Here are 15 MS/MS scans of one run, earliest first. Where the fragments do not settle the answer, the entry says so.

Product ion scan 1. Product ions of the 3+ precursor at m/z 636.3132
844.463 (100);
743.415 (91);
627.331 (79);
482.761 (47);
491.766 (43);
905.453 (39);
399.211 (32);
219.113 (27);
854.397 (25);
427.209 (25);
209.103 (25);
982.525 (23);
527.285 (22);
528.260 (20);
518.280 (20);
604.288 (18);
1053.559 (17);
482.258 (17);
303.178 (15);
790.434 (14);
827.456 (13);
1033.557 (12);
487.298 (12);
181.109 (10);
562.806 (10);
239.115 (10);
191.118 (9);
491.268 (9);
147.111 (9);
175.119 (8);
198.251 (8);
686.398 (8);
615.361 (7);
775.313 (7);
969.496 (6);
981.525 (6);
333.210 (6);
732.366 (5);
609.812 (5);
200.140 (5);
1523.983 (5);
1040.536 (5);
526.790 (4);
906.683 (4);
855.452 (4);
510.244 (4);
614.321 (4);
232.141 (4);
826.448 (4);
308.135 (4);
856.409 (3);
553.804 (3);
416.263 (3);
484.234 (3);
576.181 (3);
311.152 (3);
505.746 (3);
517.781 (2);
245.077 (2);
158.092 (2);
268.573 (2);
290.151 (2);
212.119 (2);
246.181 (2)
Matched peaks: y1 147.111 | y2 246.181 | y3 333.210 | y7 790.434 | y8 905.453 | y9 1033.557 | y13^2 732.366 | y15^2 854.397 | b2 200.140 | b7 775.313
Suggested sequence: AKDETDDVKN[Deamidated]NTIESVK [highly likely]
Modifications: deamidation on N10
Calculated mass: 1905.9167 Da
Bonds covered: 9 of 16
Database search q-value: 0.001
Measured neutral mass: 1905.918 Da

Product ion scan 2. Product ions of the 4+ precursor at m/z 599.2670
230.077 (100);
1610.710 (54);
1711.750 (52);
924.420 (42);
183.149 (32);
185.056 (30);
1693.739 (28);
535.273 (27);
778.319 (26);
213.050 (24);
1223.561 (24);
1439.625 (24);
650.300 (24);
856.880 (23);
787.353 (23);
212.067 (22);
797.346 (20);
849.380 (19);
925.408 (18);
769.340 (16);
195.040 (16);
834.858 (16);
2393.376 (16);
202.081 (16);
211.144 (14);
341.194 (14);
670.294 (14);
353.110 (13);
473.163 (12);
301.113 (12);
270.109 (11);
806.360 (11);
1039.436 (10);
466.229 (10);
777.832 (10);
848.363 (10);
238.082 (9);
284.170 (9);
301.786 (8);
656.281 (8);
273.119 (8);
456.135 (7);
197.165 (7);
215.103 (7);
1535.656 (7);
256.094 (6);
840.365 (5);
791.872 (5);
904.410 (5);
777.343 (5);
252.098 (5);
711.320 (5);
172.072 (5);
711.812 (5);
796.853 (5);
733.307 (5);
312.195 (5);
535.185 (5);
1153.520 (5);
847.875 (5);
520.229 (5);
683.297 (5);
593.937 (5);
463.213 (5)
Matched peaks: y2 284.170 | y3 341.194 | y5 535.273 | y6 650.300 | y7 787.353 | y8 924.420 | y9 1039.436 | y9^2 520.229 | y11 1223.561 | y13 1439.625 | y14^2 777.343 | y15 1610.710 | y16 1711.750 | b2 230.077 | b3 301.113 | b5 473.163 | b7 683.297 | y7-H2O 769.340 | y13-H2O^2 711.320 | y13-NH3^2 711.812 | y14-H2O 1535.656 | y15-H2O^2 796.853 | y15-NH3^2 797.346 | y16-H2O 1693.739 | y16-NH3^2 847.875 | y17-NH3^2 904.410 | b2-H2O 212.067 | b2-NH3 213.050 | b5-NH3 456.135 | a2 202.081 | a3 273.119 | GN internal 172.072 | PL-CO internal 183.149 | PL internal 211.144 | N[Deamidated]GP internal 270.109
Suggested sequence: DNAN[Deamidated]GPLTGNTDALDHHDGHGHK [highly likely]
Modifications: deamidation on N4
Calculated mass: 2393.0381 Da
Bonds covered: 15 of 22
Measured neutral mass: 2393.039 Da

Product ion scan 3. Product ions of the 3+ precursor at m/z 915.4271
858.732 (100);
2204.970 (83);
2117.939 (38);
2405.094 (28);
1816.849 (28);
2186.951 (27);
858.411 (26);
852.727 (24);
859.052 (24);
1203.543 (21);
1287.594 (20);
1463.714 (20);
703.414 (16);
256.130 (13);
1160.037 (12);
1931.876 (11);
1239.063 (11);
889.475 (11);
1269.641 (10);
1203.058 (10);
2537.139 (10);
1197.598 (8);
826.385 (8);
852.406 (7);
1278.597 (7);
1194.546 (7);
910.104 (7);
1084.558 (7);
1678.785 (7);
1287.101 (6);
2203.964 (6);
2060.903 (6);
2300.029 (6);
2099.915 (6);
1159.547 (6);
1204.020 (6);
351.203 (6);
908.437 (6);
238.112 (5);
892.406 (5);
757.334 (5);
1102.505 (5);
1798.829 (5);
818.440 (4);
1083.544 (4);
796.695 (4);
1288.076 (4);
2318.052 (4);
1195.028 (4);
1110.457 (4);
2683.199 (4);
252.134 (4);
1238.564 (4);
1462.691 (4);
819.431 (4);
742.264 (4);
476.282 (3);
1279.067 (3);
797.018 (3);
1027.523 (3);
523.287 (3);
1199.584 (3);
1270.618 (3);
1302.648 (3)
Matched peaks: y4 476.282 | y6 703.414 | y7 818.440 | y8 889.475 | y10 1083.544 | y11 1197.598 | y14 1462.691 | y16 1678.785 | y17^2 908.437 | y21 2203.964 | y21^2 1102.505 | y17-NH3 1798.829 | y20-NH3 2099.915 | y21-NH3 2186.951 | y22-NH3 2300.029 | b3-H2O 252.134 | b6-H2O 523.287
Suggested sequence: ATPASLSGEDHTN[Deamidated]GHANGHADNLSTLR [more likely than not]
Measured neutral mass: 2743.259 Da

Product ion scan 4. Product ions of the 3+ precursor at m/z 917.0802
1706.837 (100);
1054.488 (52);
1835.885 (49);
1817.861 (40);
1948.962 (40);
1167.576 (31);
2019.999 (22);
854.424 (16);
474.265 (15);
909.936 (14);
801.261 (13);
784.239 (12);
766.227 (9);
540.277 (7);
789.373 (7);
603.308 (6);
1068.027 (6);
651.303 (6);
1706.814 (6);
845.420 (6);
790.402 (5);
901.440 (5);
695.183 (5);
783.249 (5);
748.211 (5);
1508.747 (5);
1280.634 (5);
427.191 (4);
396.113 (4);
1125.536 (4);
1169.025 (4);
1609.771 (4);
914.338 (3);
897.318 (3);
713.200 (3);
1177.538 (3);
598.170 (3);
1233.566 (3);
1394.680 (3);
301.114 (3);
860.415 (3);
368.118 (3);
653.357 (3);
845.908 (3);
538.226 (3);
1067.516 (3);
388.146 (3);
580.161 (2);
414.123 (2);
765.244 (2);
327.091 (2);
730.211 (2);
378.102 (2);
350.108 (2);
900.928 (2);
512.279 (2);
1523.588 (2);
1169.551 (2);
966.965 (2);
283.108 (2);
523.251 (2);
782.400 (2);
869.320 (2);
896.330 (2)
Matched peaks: y4 474.265 | y5 603.308 | y7 789.373 | y8 860.415 | y10 1054.488 | y11 1167.576 | y12 1280.634 | y13 1394.680 | y14 1508.747 | y15 1609.771 | y16 1706.837 | y17 1835.885 | y18 1948.962 | y19 2019.999 | y20^2 1067.516 | b4 327.091 | b5 414.123 | b8 730.211 | b9 801.261 | b10 914.338 | y16-NH3^2 845.420 | y17-H2O 1817.861 | y17-NH3^2 909.936 | b5-H2O 396.113 | b7-H2O 598.170 | b8-NH3 713.200 | b9-H2O 783.249 | b9-NH3 784.239 | b10-H2O 896.330 | b10-NH3 897.318 | DNA internal 301.114 | SDNA internal 388.146 | PTNN internal 427.191 | PTNNI internal 540.277 | PTNNII internal 653.357
Suggested sequence: N[Ammonia-loss]GDGSSDNAIEPTNNIIHGAGEEPTTR [more likely than not]
Measured neutral mass: 2748.219 Da

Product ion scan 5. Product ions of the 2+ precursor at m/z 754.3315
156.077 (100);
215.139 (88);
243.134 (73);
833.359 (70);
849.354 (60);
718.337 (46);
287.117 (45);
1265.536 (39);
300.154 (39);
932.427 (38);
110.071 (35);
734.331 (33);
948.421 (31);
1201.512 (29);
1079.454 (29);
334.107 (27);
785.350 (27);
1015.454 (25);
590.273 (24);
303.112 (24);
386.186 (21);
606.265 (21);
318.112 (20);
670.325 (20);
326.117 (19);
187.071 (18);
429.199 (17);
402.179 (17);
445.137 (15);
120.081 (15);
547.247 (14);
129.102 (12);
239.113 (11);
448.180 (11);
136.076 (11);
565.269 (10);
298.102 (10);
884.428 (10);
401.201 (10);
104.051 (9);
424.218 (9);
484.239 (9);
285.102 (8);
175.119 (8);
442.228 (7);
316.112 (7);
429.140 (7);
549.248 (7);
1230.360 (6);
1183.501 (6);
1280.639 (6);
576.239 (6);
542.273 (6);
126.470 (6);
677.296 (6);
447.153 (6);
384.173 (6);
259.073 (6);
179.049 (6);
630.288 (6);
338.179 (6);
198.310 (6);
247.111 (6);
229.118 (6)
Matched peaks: y1 156.077 | y2 303.112 | y3 402.179 | y4 549.248 | y5 606.265 | y6 677.296 | y7 734.331 | y8 849.354 | y9 948.421 | y10 1079.454 | y12 1265.536 | b2 243.134 | b3 300.154 | b4 429.199 | y2-CH4SO 239.113 | y2-H2O 285.102 | y3-CH4SO 338.179 | y5-CH4SO 542.273 | y7-CH4SO 670.325 | y8-CH4SO 785.350 | y9-CH4SO 884.428 | a2 215.139 | a4 401.201 | EG internal 187.071 | VM[Oxidation] internal 247.111 | EGE-H2O internal 298.102 | EGE internal 316.112 | GEM internal 318.112 | EGEM internal 447.153 | imm(M) 104.051 | imm(H) 110.071 | imm(F) 120.081
Suggested sequence: LEGEMVDGAGFVM[Oxidation]H [highly likely]; alternatively LEGEM[Oxidation]VDGAGFVMH [less likely]
Modifications: oxidation on M13
Calculated mass: 1506.6483 Da
Bonds covered: 12 of 13
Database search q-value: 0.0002
Measured neutral mass: 1506.648 Da

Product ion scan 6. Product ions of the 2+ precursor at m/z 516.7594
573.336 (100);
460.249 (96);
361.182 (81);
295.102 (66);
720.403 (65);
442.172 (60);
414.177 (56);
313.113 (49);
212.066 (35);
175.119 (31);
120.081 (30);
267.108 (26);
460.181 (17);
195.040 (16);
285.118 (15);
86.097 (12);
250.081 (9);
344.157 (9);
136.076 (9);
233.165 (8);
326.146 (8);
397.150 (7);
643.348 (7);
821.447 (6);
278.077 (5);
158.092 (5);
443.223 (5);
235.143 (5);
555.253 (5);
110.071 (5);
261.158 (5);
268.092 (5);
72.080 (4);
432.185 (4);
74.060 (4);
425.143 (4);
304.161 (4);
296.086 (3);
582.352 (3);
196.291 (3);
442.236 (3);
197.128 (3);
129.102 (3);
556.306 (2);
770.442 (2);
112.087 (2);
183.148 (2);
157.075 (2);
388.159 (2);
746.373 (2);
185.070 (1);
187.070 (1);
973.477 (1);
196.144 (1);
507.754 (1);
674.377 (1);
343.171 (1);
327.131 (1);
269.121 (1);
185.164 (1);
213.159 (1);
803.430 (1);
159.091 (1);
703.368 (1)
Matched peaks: y1 175.119 | y2 304.161 | y3 361.182 | y4 460.249 | y5 573.336 | y6 720.403 | y7 821.447 | b2 212.066 | b3 313.113 | b4 460.181 | y1-NH3 158.092 | y3-H2O 343.171 | y3-NH3 344.157 | y4-H2O 442.236 | y4-NH3 443.223 | y5-NH3 556.306 | b2-NH3 195.040 | b3-H2O 295.102 | b3-NH3 296.086 | b4-H2O 442.172 | b5-H2O 555.253 | a3 285.118 | a4 432.185 | precursor-H2O^2 507.754 | LV-CO internal 185.164 | GE internal 187.070 | LV internal 213.159 | FL-CO internal 233.165 | FL internal 261.158 | imm(V) 72.080 | imm(T) 74.060 | imm(L/I) 86.097 | imm(R-NH3) 112.087 | imm(F) 120.081
Suggested sequence: N[Ammonia-loss]NTFLVGER [about even]; alternatively NN[Ammonia-loss]TFLVGER [less likely]
Measured neutral mass: 1031.504 Da

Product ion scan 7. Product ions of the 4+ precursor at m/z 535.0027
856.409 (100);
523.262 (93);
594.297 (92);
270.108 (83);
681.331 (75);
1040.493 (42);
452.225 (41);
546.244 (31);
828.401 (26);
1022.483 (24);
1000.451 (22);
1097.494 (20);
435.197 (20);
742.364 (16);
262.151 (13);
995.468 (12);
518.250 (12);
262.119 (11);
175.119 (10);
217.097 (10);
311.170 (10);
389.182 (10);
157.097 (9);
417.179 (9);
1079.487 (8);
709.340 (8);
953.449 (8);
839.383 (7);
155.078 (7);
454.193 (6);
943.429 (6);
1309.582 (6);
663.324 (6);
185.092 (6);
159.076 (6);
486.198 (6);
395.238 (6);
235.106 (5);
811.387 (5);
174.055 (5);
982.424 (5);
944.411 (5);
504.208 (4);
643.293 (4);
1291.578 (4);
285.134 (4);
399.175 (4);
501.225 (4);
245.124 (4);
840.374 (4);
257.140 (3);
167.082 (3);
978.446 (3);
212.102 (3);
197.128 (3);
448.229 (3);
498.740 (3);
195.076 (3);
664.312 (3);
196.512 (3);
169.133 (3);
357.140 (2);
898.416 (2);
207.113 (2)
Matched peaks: y1 175.119 | y2 262.151 | y3 452.225 | y4 523.262 | y5 594.297 | y6 681.331 | y7 828.401 | y8 943.429 | y9 1000.451 | y10 1097.494 | y18^2 995.468 | b2 262.119 | b4 546.244 | b5 643.293 | b6 742.364 | b7 856.409 | b8 953.449 | b9 1040.493 | b12 1309.582 | y2-NH3 245.124 | y3-NH3 435.197 | y6-H2O 663.324 | y6-NH3 664.312 | y9-H2O 982.424 | y10-H2O 1079.487 | b7-NH3 839.383 | b9-H2O 1022.483 | b12-H2O 1291.578 | a4 518.250 | PS-CO internal 157.097 | SA internal 159.076 | PS-H2O internal 167.082 | PV-CO internal 169.133 | PS internal 185.092 | PV internal 197.128 | FS-CO internal 207.113 | NP internal 212.102 | FS-H2O internal 217.097 | FS internal 235.106 | FH-CO internal 257.140 | PGD internal 270.108 | FH internal 285.134 | PVN internal 311.170 | SPGD internal 357.140 | NFH internal 399.175 | PGDF internal 417.179 | HPVN internal 448.229 | PSPGD internal 454.193 | PGDFS internal 504.208
Suggested sequence: FNFHPVNPSPGDFSAAW[Trp->Kynurenin]SR [highly likely]
Modifications: oxidation to kynurenine on W17
Calculated mass: 2135.9813 Da
Bonds covered: 17 of 18
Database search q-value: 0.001
Measured neutral mass: 2135.982 Da

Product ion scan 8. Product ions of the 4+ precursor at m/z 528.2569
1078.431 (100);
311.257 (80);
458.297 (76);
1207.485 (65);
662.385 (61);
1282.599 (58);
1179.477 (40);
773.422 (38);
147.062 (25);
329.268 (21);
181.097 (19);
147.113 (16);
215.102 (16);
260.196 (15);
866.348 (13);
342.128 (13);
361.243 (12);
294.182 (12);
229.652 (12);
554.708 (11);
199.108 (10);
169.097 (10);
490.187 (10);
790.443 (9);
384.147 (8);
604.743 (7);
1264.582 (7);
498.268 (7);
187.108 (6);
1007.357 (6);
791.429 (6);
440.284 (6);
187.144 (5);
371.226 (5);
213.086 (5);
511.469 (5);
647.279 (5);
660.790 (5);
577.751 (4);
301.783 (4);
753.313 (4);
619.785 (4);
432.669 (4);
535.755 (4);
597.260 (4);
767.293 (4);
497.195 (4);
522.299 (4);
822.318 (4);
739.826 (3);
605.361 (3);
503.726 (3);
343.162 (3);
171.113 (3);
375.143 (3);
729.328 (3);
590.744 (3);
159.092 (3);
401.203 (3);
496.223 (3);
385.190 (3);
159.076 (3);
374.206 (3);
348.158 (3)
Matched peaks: y1 147.113 | y2 260.196 | y3 361.243 | y4 458.297 | y4^2 229.652 | y5 605.361 | y6 662.385 | y7 790.443 | b2 215.102 | b7 767.293 | b8 866.348 | b10 1078.431 | b11 1207.485 | y4-H2O 440.284 | y5-H2O^2 294.182 | y7-NH3 773.422 | a2 187.108 | a11 1179.477 | PT-CO internal 171.113 | PT-H2O internal 181.097 | PT internal 199.108 | PD internal 213.086 | PDE internal 342.128 | DATL internal 401.203
Suggested sequence: VDATLNDVPDEIQGFPTIK and a calcium ion in place of two protons (+37.947 Da), position not fixed by the fragments [highly likely]
Measured neutral mass: 2108.998 Da

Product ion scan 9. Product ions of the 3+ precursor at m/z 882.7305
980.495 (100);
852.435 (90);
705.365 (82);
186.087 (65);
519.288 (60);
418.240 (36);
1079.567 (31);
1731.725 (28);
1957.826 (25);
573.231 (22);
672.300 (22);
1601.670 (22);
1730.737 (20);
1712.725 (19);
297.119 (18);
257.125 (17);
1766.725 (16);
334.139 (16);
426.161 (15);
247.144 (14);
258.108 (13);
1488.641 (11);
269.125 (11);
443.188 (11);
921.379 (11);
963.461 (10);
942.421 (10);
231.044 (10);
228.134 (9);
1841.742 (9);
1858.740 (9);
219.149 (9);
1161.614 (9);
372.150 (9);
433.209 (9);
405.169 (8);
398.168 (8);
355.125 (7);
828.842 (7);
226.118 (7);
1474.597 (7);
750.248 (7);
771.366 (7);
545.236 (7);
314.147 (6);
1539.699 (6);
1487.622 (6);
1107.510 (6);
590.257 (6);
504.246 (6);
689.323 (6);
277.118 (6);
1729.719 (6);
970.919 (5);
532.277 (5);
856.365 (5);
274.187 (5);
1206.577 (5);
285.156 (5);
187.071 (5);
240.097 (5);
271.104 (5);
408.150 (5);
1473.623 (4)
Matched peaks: y2 274.187 | y4 418.240 | y5 519.288 | y6 705.365 | y7 852.435 | y8 980.495 | y9 1079.567 | y13 1730.737 | b2 186.087 | b3 257.125 | b4 314.147 | b5 443.188 | b6 590.257 | b7 689.323 | y8-NH3 963.461 | y12-NH3^2 828.842 | y13-H2O 1712.725 | y14-NH3 1841.742 | y14-NH3^2 921.379 | y15-NH3^2 970.919 | b3-NH3 240.097 | b4-NH3 297.119 | b5-NH3 426.161 | b6-NH3 573.231 | b7-NH3 672.300 | b8-NH3 771.366 | GE internal 187.071 | FV-CO internal 219.149 | VQ internal 228.134 | FV internal 247.144 | AGE internal 258.108 | EF internal 277.118 | VQG internal 285.156 | GEF internal 334.139 | NAGE internal 372.150 | GEFV internal 433.209
Suggested sequence: ANAGEFVVQGADC[Glutathione]VQFWTGSVR [highly likely]
Modifications: glutathionylation on C13
Calculated mass: 2645.1639 Da
Bonds covered: 14 of 21
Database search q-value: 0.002
Measured neutral mass: 2645.170 Da

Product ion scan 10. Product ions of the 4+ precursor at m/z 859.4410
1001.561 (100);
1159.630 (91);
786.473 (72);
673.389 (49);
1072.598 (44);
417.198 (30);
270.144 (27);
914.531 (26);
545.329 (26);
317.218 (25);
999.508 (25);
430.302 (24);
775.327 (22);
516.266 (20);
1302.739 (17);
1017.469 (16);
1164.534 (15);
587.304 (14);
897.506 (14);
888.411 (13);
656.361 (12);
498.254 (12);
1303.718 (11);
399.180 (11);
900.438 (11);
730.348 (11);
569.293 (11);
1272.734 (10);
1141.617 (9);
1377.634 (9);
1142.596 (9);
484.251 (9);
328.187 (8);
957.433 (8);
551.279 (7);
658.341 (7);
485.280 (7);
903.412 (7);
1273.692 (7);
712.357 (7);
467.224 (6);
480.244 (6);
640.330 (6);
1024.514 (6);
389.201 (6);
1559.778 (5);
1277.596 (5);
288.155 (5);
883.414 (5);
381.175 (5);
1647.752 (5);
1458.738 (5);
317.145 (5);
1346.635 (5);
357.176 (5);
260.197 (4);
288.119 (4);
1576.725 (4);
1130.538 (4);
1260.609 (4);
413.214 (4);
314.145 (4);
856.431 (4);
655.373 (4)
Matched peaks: y2 260.197 | y3 317.218 | y4 430.302 | y5 545.329 | y6 673.389 | y7 786.473 | y8 914.531 | y9 1001.561 | y10 1072.598 | y11 1159.630 | b3 288.155 | b4 417.198 | b5 516.266 | b6 587.304 | b7 658.341 | b9 900.438 | b10 999.508 | b30^2 1559.778 | y6-H2O 655.373 | y6-NH3 656.361 | y8-NH3 897.506 | y11-H2O 1141.617 | y11-NH3 1142.596 | b3-H2O 270.144 | b5-H2O 498.254 | b6-H2O 569.293 | b7-H2O 640.330 | b9-NH3 883.414 | a4 389.201 | TGE internal 288.119 | AQN internal 314.145 | VEV internal 328.187 | LQD internal 357.176 | AQNV internal 413.214
Suggested sequence: STVEVAAQNVFNKPN[Deamidated]GAFTGEISASQLQDLGIK [more likely than not]; alternatively STVEVAAQNVFN[Deamidated]KPNGAFTGEISASQLQDLGIK [less likely]
Measured neutral mass: 3433.735 Da

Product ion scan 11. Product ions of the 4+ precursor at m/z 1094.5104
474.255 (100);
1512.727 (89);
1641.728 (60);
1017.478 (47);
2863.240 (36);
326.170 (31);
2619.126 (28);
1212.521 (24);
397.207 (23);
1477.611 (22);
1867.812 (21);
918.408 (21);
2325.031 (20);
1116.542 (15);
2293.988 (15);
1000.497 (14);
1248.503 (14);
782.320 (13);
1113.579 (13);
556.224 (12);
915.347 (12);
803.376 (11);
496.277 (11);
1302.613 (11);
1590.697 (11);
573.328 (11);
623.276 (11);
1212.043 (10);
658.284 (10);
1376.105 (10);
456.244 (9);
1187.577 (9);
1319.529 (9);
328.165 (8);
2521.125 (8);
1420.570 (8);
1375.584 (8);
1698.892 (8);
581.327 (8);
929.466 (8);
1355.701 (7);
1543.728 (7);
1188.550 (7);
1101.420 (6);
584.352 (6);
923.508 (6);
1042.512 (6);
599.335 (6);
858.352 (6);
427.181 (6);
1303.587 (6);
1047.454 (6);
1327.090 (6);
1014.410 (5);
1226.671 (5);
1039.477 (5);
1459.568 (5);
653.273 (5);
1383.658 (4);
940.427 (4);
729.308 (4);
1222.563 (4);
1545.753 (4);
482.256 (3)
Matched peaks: y4 474.255 | y5 573.328 | y7 803.376 | y8 918.408 | y9 1017.478 | y10 1116.542 | y11 1187.577 | y12 1302.613 | y14 1512.727 | b5 623.276 | b13 1641.728 | b15 1867.812 | b17^2 1047.454 | b19 2293.988 | b20^2 1212.043 | b22 2619.126 | b23^2 1375.584 | b24 2863.240 | y4-H2O 456.244 | b10-H3PO4 1188.550 | b13-H3PO4 1543.728 | b20-H3PO4 2325.031 | b27-H3PO4^2 1545.753 | EPV internal 326.170 | PLDA internal 397.207 | EPEA internal 427.181 | PLDAV internal 496.277 | PEAEE internal 556.224 | PEPEAE internal 653.273
Suggested sequence: DLQHEPDRQS[Phospho]ILEPEPEAEEPVMLPLDAVVDDDVPTEK [more likely than not]
Measured neutral mass: 4374.012 Da

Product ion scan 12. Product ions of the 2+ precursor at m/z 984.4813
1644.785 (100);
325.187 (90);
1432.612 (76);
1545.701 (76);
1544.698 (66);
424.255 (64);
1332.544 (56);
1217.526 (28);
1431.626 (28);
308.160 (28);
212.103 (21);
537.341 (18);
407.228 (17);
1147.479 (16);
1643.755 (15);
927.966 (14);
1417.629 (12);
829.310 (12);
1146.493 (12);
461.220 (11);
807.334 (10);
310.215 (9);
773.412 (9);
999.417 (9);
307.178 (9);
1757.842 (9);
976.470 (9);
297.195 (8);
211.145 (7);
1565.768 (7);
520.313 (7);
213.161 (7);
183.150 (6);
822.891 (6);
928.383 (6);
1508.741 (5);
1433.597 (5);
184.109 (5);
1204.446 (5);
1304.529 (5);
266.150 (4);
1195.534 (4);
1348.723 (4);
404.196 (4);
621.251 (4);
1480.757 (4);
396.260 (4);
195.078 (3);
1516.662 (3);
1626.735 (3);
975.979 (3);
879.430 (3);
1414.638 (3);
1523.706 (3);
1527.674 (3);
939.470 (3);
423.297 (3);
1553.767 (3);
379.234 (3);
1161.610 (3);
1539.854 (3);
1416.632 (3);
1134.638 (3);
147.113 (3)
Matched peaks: no ion series assigned
Suggested sequence: unassigned
Measured neutral mass: 1966.948 Da

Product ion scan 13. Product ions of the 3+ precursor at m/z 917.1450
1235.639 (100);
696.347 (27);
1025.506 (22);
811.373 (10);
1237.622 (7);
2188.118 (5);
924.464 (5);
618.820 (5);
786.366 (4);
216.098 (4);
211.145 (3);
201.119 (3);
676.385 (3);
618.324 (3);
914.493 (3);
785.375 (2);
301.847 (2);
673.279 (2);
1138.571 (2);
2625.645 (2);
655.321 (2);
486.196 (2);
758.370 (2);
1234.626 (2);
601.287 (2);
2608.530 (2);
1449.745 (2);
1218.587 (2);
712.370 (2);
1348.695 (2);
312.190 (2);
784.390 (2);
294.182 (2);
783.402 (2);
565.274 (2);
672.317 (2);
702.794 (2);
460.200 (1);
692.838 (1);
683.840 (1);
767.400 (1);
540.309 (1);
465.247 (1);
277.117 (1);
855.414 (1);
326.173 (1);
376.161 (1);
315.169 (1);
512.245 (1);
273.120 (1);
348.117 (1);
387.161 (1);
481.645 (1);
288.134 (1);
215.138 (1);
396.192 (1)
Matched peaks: y5 696.347 | y6 811.373 | y7 924.464 | y8 1025.506 | y10 1235.639 | y10^2 618.324 | b2 201.119 | b3 315.169 | b9 914.493 | y2-NH3 376.161 | b5-H2O 512.245 | b7-H2O 712.370 | b8-H2O 783.402 | b8-NH3 784.390 | IP internal 211.145 | TI internal 215.138 | NT internal 216.098 | NTG internal 273.120 | TIP-H2O internal 294.182 | TIP internal 312.190 | NTGN internal 387.161
Suggested sequence: SLNTNSIALNTGNTIPITLDGFVW[Dioxidation]R [about even]
Measured neutral mass: 2748.413 Da

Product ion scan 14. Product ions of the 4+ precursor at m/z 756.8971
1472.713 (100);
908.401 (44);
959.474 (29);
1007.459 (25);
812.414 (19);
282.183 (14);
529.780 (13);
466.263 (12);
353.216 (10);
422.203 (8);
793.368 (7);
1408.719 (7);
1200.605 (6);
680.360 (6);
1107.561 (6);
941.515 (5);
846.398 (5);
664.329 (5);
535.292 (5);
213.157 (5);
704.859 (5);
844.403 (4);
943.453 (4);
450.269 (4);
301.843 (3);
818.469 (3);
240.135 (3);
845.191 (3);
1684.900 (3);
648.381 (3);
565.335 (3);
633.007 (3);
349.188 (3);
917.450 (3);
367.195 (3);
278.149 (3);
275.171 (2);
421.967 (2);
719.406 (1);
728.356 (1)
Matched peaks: y2 275.171 | y3 422.203 | y4 535.292 | y5 664.329 | y6 793.368 | y7 908.401 | y8 1007.459 | y13 1472.713 | b2 213.157 | b8 812.414 | b9 959.474 | b12 1200.605 | y7-CH4SO 844.403 | y13-CH4SO 1408.719 | y13-NH3^2 728.356 | b4-H2O 367.195 | APAL internal 353.216 | PALAP internal 450.269 | PPTAV internal 466.263
Suggested sequence: LVGN[Deamidated]NALEFVAAPALAPPTAVVDEELM[Oxidation]QK [about even]; alternatively LVGNN[Deamidated]ALEFVAAPALAPPTAVVDEELM[Oxidation]QK [about even]
Measured neutral mass: 3023.559 Da

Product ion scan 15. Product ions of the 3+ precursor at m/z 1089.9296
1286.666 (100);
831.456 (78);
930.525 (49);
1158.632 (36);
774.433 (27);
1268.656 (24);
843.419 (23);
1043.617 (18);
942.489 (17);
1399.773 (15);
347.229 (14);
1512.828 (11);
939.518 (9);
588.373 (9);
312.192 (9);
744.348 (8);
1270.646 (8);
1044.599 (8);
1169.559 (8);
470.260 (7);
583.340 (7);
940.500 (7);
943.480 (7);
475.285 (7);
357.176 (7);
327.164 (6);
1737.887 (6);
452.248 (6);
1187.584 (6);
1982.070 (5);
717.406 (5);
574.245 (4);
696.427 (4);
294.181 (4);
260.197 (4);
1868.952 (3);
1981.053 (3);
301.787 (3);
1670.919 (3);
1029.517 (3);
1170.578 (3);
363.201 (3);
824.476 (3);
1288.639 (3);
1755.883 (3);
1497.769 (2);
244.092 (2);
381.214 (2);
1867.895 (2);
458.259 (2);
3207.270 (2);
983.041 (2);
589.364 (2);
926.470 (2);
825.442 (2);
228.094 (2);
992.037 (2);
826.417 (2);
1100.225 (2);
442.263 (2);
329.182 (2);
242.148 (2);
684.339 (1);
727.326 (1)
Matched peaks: y2 260.197 | y3 347.229 | y4 475.285 | y5 588.373 | y6 717.406 | y7 774.433 | y8 831.456 | y9 930.525 | y10 1043.617 | y11 1158.632 | y13 1399.773 | y16 1670.919 | y30^2 1512.828 | b5 574.245 | b7 744.348 | b8 843.419 | b9 942.489 | b10 1029.517 | b12 1187.584 | b13 1286.666 | b18 1755.883 | b20 1982.070 | y4-NH3 458.259 | b7-NH3 727.326 | b12-H2O 1169.559 | b12-NH3 1170.578 | b13-H2O 1268.656 | b18-H2O 1737.887 | b20-NH3^2 983.041 | LQ internal 242.148 | QD internal 244.092 | PLT-H2O internal 294.181 | PLT internal 312.192 | LQS internal 329.182 | LQD internal 357.176 | LQSL internal 442.263 | LLQD internal 470.260 | PLTSAL internal 583.340
Suggested sequence: KDNTN[Deamidated]GLVVSGTVPLTSALLQDIVGGELQSLK [highly likely]; alternatively KDN[Deamidated]TNGLVVSGTVPLTSALLQDIVGGELQSLK [less likely]
Modifications: deamidation on N5
Calculated mass: 3266.7610 Da
Bonds covered: 22 of 31
Measured neutral mass: 3266.767 Da

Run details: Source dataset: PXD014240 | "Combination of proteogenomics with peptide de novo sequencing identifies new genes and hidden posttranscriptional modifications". In terms of species, the sample is from Sordaria macrospora. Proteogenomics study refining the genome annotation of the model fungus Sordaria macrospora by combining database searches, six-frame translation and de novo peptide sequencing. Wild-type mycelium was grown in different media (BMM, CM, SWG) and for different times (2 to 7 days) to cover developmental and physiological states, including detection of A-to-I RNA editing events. Conditions of this sample: strain: R19027 (wild type); genotype: wild type; genome: PRJNA391581; material: mycelium; time: 7 days; medium: BMM liquid medium; method: trypsin digestion, pH 8. Peptides were generated by digestion with trypsin.